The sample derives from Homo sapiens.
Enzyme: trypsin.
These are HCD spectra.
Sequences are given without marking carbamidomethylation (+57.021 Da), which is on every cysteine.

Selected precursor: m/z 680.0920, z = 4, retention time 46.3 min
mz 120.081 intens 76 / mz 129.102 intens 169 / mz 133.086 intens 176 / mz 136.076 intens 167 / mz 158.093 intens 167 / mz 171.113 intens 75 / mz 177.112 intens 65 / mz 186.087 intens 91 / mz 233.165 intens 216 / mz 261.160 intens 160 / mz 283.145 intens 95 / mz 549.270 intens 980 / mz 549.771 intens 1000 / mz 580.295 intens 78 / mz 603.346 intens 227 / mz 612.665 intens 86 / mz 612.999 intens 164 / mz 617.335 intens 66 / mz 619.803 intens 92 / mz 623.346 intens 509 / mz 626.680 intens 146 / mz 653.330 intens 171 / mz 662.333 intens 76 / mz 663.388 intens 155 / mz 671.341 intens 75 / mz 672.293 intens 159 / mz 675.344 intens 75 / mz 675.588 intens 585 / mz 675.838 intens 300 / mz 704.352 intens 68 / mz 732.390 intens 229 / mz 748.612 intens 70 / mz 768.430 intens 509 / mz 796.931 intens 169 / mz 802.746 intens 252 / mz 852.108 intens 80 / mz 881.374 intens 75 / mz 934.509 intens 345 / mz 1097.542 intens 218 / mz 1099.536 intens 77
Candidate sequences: {"[Acetyl]-YFGKNDDDKLTEKEFIEGTLANK": "uncertain"}
Ions assigned:
m/z 603.346: y(6)
m/z 732.390: y(7) +E
m/z 796.931: y(14)^2
m/z 612.665: y(16)^3 +DK
m/z 129.102: y(1)-H2O
m/z 675.588: precursor-H2O^4
m/z 675.838: precursor-NH3^4
m/z 120.081: immonium F
m/z 136.076: immonium Y
m/z 612.999: y(16)^3 13C